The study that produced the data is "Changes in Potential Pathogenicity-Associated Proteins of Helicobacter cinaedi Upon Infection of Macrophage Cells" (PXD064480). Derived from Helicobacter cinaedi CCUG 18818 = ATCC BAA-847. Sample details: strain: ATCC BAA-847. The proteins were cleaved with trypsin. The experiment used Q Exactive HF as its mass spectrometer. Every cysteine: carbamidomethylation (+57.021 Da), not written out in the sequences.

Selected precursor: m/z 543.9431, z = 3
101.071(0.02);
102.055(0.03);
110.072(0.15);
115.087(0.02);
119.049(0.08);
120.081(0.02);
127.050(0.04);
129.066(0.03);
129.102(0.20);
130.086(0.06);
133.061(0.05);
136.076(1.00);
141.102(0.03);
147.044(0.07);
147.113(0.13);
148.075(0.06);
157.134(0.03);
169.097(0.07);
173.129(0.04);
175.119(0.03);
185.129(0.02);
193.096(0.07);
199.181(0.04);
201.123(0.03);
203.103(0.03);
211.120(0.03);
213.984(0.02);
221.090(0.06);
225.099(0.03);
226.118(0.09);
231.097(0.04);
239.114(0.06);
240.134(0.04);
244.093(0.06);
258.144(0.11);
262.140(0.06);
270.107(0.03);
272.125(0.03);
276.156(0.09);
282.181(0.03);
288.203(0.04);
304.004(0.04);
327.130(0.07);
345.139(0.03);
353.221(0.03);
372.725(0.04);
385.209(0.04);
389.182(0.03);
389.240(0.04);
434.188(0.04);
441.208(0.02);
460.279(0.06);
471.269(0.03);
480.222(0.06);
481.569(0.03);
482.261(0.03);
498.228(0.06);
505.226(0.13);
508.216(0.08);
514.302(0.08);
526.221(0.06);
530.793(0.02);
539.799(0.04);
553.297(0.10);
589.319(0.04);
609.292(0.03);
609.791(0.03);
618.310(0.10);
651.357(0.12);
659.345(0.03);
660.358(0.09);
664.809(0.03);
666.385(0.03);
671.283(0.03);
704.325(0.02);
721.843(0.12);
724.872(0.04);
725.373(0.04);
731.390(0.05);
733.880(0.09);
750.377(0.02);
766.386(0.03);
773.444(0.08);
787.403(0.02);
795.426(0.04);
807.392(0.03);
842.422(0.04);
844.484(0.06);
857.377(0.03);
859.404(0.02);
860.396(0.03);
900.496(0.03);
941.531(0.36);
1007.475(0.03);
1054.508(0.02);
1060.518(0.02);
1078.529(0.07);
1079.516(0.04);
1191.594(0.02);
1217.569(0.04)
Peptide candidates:
1. YGTETHPAIAEAIEK [0.99]
Modified residues: none
Precursor error: +1.8 ppm
Explained intensity: 56%
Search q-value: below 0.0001
From protein: cysteine desulfurase (nifS, A0AAI8QG93)
Protein positions: 39-53
Protein's organism: Helicobacter cinaedi
Measured neutral mass: 1628.807 Da
Peak annotations: 102.055 immonium E, 110.072 immonium H, 129.102 y1-H2O, 130.086 y1-NH3, 136.076 immonium Y, 141.102 int(PA-CO), 147.113 y1, 157.134 int(AI-CO), 169.097 int(PA), 185.129 int(AI), 193.096 a2, 203.103 int(TE-CO), 211.120 int(TH-CO), 221.090 b2, 231.097 int(TE), 239.114 int(TH), 258.144 y2-H2O, 272.125 int(AEA), 276.156 y2, 282.181 int(PAI), 353.221 int(PAIA), 385.209 int(AIAE), 389.240 y3, 460.279 y4, 471.269 y9^2, 482.261 int(PAIAE), 530.793 y10-H2O^2, 539.799 y10^2, 553.297 int(PAIAEA), 589.319 y5, 660.358 y6, 671.283 b6-H2O, 724.872 y14-H2O^2, 725.373 y14-NH3^2, 733.880 y14^2, 773.444 y7, 844.484 y8, 857.377 b8, 941.531 y9
Probably mixed in: IKKGDMVQIIAGDDK, charge 3, m/z 544.30; its peaks: 262.140 y2, 434.188 y4, 505.226 y5, 618.310 y6, 731.390 y7, 900.496 b8